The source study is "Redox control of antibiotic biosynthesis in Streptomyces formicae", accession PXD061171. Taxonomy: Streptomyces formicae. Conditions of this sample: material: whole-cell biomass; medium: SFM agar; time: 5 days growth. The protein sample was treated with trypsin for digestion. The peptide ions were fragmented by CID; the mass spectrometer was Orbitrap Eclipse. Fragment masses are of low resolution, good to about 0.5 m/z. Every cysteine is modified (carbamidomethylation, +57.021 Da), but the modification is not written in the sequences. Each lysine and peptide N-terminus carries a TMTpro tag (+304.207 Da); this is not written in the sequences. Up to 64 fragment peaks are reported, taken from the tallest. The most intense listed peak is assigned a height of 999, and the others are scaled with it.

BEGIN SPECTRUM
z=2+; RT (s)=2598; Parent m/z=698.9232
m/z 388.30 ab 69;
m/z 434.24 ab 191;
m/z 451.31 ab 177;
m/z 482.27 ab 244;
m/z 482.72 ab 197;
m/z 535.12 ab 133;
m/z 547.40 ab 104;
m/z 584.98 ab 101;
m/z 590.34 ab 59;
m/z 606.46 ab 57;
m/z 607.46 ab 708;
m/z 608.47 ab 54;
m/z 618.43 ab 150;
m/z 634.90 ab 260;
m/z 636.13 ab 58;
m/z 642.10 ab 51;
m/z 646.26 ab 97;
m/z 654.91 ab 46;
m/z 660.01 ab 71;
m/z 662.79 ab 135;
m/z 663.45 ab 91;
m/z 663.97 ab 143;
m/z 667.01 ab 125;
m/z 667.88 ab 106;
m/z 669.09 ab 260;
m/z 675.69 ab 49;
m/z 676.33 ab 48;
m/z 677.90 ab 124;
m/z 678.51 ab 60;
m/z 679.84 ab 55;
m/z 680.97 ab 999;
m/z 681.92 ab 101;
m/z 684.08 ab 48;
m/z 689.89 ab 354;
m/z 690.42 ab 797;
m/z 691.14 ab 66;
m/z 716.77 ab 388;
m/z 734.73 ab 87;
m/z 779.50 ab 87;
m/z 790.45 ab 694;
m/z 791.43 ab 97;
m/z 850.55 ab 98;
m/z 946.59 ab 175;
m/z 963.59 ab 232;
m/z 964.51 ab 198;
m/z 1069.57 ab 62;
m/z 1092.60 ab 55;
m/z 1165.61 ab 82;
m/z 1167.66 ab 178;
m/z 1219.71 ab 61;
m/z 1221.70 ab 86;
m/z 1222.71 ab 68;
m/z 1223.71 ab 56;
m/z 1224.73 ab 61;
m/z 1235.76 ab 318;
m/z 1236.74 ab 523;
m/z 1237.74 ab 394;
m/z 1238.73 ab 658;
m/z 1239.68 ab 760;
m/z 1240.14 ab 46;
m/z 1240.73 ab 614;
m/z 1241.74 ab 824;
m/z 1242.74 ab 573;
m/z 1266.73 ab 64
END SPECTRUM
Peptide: ELAGDRK - 80%
Precursor neutral mass: 1395.832 Da
Peak identities: 607.46 -> y2, 790.45 -> b5, 689.89 -> prec-H2O^2, 482.27 -> y6^2, 963.59 -> y6, 434.24 -> b1, 451.31 -> y1, 946.59 -> b6, 618.43 -> b3, 547.40 -> b2, 850.55 -> y5, 791.43 -> b5+i, 779.50 -> y4, 608.47 -> y2+i